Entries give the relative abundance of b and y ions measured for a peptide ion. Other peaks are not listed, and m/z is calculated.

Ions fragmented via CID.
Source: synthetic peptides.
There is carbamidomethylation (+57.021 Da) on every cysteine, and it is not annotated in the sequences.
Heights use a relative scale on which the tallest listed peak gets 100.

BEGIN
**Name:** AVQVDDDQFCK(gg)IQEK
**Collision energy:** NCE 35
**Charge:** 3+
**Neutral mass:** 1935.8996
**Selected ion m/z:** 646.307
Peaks
276.155 / 1 <y2>,
299.171 / 18 <b3>,
380.222 / 4 <y5++>,
398.240 / 6 <b4>,
404.214 / 4 <y3>,
460.237 / 4 <y6++>,
513.267 / 4 <b5>,
517.298 / 4 <y4>,
533.771 / 7 <y7++>,
597.800 / 6 <y8++>,
628.294 / 7 <b6>,
655.314 / 7 <y9++>,
712.827 / 14 <y10++>,
759.436 / 1 <y5>,
770.341 / 52 <y11++>,
819.875 / 100 <y12++>,
831.383 / 3 <b13++>,
883.904 / 90 <y13++>,
919.467 / 1 <y6>
END

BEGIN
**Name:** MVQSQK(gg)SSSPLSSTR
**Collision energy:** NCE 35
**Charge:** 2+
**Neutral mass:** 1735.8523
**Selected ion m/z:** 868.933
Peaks
276.167 / 3 <y2>,
359.175 / 10 <b3>,
363.199 / 10 <y3>,
446.207 / 5 <b4>,
450.231 / 23 <y4>,
563.315 / 4 <y5>,
574.265 / 12 <b5>,
582.304 / 3 <y10++>,
646.334 / 2 <y11++>,
660.367 / 100 <y6>,
689.850 / 13 <y12++>,
747.400 / 43 <y7>,
753.879 / 18 <y13++>,
781.878 / 3 <b14++>,
803.413 / 9 <y14++>,
816.403 / 31 <b6>,
834.432 / 36 <y8>,
903.435 / 13 <b7>,
921.464 / 83 <y9>,
990.467 / 12 <b8>,
1077.499 / 29 <b9>,
1163.601 / 45 <y10>,
1287.636 / 13 <b11>,
1291.660 / 10 <y11>,
1374.668 / 7 <b12>,
1378.692 / 29 <y12>,
1461.700 / 4 <b13>,
1506.751 / 3 <y13>,
1562.748 / 3 <b14>
END

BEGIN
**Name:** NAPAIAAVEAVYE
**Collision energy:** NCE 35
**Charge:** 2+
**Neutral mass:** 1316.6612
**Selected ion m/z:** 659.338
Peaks
283.140 / 1 <b3>,
311.124 / 59 <y2>,
354.177 / 5 <b4>,
410.192 / 5 <y3>,
467.261 / 25 <b5>,
481.229 / 18 <y4>,
538.298 / 16 <b6>,
609.336 / 34 <b7>,
610.272 / 100 <y5>,
708.404 / 76 <b8>,
709.340 / 67 <y6>,
780.377 / 18 <y7>,
837.446 / 26 <b9>,
851.415 / 55 <y8>,
908.484 / 12 <b10>,
964.499 / 7 <y9>,
1007.552 / 91 <b11>,
1132.589 / 5 <y11>,
1170.615 / 19 <b12>
END

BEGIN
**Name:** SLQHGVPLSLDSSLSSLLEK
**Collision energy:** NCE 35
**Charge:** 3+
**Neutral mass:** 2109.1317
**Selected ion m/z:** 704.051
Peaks
276.155 / 8 <y2>,
389.239 / 18 <y3>,
416.737 / 2 <b8++>,
460.253 / 8 <b9++>,
466.241 / 1 <b4>,
482.271 / 2 <y9++>,
502.324 / 20 <y4>,
516.795 / 25 <b10++>,
539.785 / 1 <y10++>,
574.309 / 14 <b11++>,
589.356 / 48 <y5>,
596.327 / 6 <y11++>,
617.825 / 33 <b12++>,
622.331 / 38 <b6>,
639.843 / 8 <y12++>,
661.341 / 28 <b13++>,
676.388 / 100 <y6>,
696.385 / 6 <y13++>,
717.883 / 34 <b14++>,
719.383 / 9 <b7>,
744.911 / 25 <y14++>,
761.399 / 61 <b15++>,
789.472 / 37 <y7>,
804.915 / 12 <b16++>,
822.956 / 2 <y16++>,
832.468 / 11 <b8>,
861.457 / 26 <b17++>,
876.504 / 20 <y8>,
891.486 / 4 <y17++>,
917.999 / 33 <b18++>,
919.500 / 20 <b9>,
955.515 / 3 <y18++>,
963.536 / 18 <y9>,
982.520 / 43 <b19++>,
1032.584 / 5 <b10>,
1078.563 / 18 <y10>,
1147.611 / 3 <b11>,
1191.647 / 2 <y11>,
1278.679 / 2 <y12>
END